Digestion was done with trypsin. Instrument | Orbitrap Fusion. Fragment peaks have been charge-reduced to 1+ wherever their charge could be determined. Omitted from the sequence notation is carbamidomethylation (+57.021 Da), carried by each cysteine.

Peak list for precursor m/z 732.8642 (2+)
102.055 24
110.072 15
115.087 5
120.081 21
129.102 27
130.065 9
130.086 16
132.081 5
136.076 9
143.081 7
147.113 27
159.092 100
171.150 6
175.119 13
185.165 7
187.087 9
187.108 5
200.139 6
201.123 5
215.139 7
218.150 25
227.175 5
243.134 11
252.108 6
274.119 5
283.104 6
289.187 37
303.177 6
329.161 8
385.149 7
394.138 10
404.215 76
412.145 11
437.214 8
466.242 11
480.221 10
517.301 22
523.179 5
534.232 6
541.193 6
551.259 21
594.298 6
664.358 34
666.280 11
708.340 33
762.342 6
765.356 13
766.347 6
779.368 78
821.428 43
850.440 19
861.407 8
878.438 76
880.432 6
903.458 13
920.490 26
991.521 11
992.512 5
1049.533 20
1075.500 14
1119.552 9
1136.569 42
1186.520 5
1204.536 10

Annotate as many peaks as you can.
y1 +R (175.119), y2 +Q (303.177), y3 +Y (466.242), y4 +Q (594.298), y5 +N (708.340), y6 +L (821.428), y7 +V (920.490), y8 +E (1049.533), y9 +S (1136.569), b2 +AA (143.081), b3 +W (329.161), y7-NH3 (903.458), y9-NH3 (1119.552), a2 (115.087), NQYQ internal (534.232), imm. E (102.055), imm. Y (136.076), imm. W (159.092)

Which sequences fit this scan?
AAWSEVLNQYQR
Confidence in the match: 99%
Runners-up: n/a

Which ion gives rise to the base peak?
The ion observed at m/z 159.092 is imm. W. It represents the immonium ion of tryptophan.

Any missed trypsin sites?
No.

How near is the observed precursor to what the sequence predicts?
The calculated value is m/z 732.8651, and the resulting error is -1.3 ppm.